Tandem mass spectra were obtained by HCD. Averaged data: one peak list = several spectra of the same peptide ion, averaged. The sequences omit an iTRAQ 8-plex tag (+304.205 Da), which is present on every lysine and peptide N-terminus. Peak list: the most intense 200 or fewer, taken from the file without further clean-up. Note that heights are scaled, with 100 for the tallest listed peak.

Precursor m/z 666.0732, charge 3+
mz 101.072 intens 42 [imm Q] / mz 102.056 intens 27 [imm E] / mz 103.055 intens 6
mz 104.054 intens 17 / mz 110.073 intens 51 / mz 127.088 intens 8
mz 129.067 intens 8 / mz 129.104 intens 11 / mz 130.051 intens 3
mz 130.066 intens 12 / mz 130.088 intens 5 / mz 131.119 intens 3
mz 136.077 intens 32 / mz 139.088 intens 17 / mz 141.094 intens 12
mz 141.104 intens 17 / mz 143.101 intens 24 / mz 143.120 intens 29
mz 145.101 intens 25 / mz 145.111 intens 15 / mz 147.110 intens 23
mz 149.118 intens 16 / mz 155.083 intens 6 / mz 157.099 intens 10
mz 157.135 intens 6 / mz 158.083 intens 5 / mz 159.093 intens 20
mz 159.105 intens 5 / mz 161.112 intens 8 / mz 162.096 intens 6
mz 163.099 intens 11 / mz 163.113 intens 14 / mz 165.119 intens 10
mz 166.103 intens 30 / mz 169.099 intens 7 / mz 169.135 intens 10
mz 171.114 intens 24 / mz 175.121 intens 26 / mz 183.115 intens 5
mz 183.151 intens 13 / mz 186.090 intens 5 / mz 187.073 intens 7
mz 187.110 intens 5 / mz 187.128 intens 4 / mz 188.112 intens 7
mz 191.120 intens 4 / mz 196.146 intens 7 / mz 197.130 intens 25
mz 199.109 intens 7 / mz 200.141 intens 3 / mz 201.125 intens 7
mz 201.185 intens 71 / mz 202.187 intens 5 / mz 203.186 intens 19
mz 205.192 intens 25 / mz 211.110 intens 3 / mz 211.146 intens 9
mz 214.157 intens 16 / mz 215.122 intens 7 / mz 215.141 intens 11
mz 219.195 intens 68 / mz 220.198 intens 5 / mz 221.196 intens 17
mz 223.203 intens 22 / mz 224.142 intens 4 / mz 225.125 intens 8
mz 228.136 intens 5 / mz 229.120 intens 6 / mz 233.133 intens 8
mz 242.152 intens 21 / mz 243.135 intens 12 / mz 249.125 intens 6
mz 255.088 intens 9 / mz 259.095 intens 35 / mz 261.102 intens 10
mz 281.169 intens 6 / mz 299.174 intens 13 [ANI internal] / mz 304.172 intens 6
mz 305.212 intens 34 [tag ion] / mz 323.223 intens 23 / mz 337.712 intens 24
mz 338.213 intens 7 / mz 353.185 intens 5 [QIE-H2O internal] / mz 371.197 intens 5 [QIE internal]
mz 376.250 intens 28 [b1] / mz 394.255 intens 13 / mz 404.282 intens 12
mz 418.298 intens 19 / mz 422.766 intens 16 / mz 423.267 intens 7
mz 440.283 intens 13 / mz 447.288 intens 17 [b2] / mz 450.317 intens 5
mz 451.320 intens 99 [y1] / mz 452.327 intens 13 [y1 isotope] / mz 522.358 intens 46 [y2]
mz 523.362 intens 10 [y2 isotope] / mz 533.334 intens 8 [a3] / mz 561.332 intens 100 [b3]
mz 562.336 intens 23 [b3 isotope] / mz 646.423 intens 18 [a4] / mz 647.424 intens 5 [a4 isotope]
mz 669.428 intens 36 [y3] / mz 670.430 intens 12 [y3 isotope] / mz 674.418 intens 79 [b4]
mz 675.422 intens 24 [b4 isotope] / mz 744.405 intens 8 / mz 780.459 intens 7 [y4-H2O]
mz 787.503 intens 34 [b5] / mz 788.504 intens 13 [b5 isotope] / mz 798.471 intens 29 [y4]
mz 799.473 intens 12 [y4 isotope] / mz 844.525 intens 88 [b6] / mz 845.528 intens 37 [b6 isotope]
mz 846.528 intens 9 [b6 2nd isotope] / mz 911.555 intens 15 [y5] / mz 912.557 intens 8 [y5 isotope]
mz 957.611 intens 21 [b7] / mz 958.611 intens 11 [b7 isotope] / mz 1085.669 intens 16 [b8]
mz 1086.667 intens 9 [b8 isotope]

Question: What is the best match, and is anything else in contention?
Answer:
1) AANIIGIQIEFAK | 99%